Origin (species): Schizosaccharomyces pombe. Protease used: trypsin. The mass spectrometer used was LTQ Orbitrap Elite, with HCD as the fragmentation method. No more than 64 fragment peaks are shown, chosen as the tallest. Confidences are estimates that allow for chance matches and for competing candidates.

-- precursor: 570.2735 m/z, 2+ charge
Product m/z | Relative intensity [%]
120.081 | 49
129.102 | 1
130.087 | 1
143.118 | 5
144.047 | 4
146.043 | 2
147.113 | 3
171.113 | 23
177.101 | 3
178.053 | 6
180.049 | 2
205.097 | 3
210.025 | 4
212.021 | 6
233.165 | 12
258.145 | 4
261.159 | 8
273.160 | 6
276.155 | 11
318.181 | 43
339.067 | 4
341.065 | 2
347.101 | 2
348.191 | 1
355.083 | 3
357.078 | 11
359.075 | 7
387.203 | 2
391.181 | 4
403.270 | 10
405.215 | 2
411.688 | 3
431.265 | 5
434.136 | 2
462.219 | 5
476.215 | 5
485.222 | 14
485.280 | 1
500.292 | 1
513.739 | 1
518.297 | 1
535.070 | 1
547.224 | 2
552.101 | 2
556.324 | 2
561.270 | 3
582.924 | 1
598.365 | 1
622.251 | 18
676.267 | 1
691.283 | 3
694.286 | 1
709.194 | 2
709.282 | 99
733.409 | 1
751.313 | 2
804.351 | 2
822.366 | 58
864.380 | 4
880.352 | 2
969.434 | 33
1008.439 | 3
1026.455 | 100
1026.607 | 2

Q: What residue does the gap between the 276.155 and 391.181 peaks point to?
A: The observed gap, 115.026, agrees with the residue mass of aspartate (D), 115.027.

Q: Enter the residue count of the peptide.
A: It has 10 residues.

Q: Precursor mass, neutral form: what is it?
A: Neutral mass: 1138.532 Da; formula: (m/z − 1.00728) × 2.

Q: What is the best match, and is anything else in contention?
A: IGFLSC[Carbamidomethyl]ADEK
Match confidence: very high

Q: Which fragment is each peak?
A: immonium F at 120.081, y1-H2O at 129.102, y1-NH3 at 130.087, a2 at 143.118, y1 at 147.113, b2 at 171.113, int(GF-CO) at 177.101, int(GF) at 205.097, int(FL-CO) at 233.165, y2-H2O at 258.145, int(FL) at 261.159, y2 at 276.155, b3 at 318.181, int(C[Carbamidomethyl]AD) at 347.101, int(FLS) at 348.191, y3 at 391.181, a4 at 403.270, int(GFLS) at 405.215, y7^2+ at 411.688, b4 at 431.265, int(SC[Carbamidomethyl]AD) at 434.136, y4 at 462.219, y8-H2O^2+ at 476.215, y8^2+ at 485.222, b5 at 518.297, precursor-H2O^2+ at 561.270, y5 at 622.251, y6 at 709.282, y7-H2O at 804.351, y7 at 822.366, y8 at 969.434, y9-H2O at 1008.439, y9 at 1026.455

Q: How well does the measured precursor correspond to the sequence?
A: Error -0.4 ppm vs. calculated m/z 570.2737.

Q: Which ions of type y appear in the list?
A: y1, y2, y3, y4, y5, y6, y7, y8 and y9.